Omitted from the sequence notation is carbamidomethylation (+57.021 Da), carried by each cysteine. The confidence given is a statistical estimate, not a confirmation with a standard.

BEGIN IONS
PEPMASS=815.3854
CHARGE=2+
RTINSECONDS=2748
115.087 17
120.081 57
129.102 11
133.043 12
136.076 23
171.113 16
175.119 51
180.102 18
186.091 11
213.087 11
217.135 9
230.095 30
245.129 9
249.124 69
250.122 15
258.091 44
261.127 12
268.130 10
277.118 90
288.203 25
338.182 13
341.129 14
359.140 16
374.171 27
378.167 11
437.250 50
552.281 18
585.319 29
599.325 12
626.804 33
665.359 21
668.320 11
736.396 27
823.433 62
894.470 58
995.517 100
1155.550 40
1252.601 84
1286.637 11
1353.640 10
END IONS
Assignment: FETPCTASALDVYR - very strong
PTMs: only the fixed ones
Theoretical neutral mass: 1628.7505 Da
Share of listed intensity explained: 79%
Bonds covered: 12 of 13
Fragment assignments: {"immonium F": 120.081, "immonium C(cam)": 133.043, "immonium Y": 136.076, "y1": 175.119, "internal PC-28": 230.095, "a2": 249.124, "internal PC": 258.091, "b2": 277.118, "y2": 338.182, "internal TPC-18": 341.129, "internal TPC": 359.140, "b3": 378.167, "y3": 437.250, "y4": 552.281, "y11(2+)": 626.804, "y5": 665.359, "y12-18(2+)": 668.320, "y6": 736.396, "y7": 823.433, "y8": 894.470, "y9": 995.517, "y10": 1155.550, "y11": 1252.601, "y12": 1353.640}

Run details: Species of origin: Streptomyces peucetius subsp. caesius. The protease used was trypsin. Data were collected with HCD fragmentation on Q Exactive HF.